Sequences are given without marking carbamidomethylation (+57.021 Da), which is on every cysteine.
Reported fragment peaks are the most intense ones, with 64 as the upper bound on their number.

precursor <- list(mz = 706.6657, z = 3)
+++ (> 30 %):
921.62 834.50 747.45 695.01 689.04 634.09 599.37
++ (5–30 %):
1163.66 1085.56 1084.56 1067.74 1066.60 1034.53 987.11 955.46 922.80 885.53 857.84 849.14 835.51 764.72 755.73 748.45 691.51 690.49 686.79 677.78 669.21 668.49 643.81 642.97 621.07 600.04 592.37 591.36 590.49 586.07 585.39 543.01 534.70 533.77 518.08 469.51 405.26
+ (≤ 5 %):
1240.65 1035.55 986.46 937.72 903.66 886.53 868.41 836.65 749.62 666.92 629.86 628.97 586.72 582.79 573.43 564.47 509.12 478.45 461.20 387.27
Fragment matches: 747.45: y6+, 921.62: y8+, 599.37: b10++, 834.50: y7+, 634.09: b11-H2O++, 591.36: y4+, 922.80: y8+ isotope, 857.84: b15++, 543.01: b9++, 590.49: b10-H2O++, 642.97: b11++, 764.72: b14++, 748.45: y6+ isotope, 835.51: y7+ isotope, 690.49: y5+, 686.79: b12++, 1084.56: b9+, 533.77: b9-H2O++, 1066.60: b9-H2O+, 592.37: y4+ isotope, 955.46: b8+, 1034.53: y9+, 1085.56: b9+ isotope, 518.08: y9++, 1163.66: y10+, 1067.74: b9-H2O+ isotope, 405.26: y3+, 691.51: y5+ isotope, 478.45: b8++, 1035.55: y9+ isotope, 387.27: y3-H2O+
Possible sequences:
  ETNVHCTLELSSGVWEEK | 99%
Modified residues: only the fixed ones
Molecular formula: C90H140N24O33S
Calculated mass: 2116.9735 Da
Share of listed intensity explained: 62%
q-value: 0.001
Precursor neutral mass: 2116.975 Da
Order not fixed by the main ion series: E1-L8, E16-K18

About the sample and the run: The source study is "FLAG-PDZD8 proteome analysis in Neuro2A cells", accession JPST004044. Sample: Mus musculus. Experimental condition: strain: Neuro2A; material: cells; extract: FLAG immunoprecipitate. Digestion enzyme: trypsin. MS instrument: LTQ Orbitrap. Fragment tolerance: 0.5 m/z.